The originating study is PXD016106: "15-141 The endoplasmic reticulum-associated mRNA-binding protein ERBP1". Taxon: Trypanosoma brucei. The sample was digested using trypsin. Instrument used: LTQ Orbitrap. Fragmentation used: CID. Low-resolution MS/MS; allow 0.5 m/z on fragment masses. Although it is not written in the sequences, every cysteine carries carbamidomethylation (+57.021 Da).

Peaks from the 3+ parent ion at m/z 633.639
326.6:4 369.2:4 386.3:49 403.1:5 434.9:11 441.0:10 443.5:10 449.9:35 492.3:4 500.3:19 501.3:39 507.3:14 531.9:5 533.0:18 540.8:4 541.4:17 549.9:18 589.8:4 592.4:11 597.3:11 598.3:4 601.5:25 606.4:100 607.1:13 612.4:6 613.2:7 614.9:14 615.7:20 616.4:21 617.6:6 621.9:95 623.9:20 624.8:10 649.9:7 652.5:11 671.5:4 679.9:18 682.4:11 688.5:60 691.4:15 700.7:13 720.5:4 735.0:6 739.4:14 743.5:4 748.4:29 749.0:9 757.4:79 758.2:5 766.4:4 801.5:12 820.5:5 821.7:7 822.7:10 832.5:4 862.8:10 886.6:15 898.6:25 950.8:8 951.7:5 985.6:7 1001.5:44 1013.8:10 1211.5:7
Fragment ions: y3 +PNR at 386.3, y4 +N at 500.3, y5 +T at 601.5, y6 +S at 688.5, y7 +I at 801.5, y8 +P at 898.6, y8^2 at 449.9, y9^2 +D at 507.3, y12^2 +PTM(+15.99) at 679.9, b5 at 541.4, b7 +PT at 739.4, b8 +M(+15.99) at 886.6, b9 +D at 1001.5, b9^2 at 501.3, b10^2 +P at 549.9, b11^2 +I at 606.4, b12^2 +S at 649.9, b13^2 +T at 700.7, b14^2 +N at 757.4, y8-H2O^2 at 441.0, b8-H2O^2 at 434.9, b9-H2O^2 at 492.3, b13-H2O^2 at 691.4
Shortlist:
1. RPDTAPTM(+15.99)DPISTNPNR	99%
PTMs: oxidation on M8; Molecular formula: C77H127N25O29S; Share of listed intensity explained: 59%; Backbone bonds with an ion: 9 of 16; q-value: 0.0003; Protein: Probable eukaryotic initiation factor 4A (Tb09.211.3510, Q38DF6); Measured neutral mass: 1897.895 Da; Order not shown by the fragments: R1-A5, P6-T7, P15-R17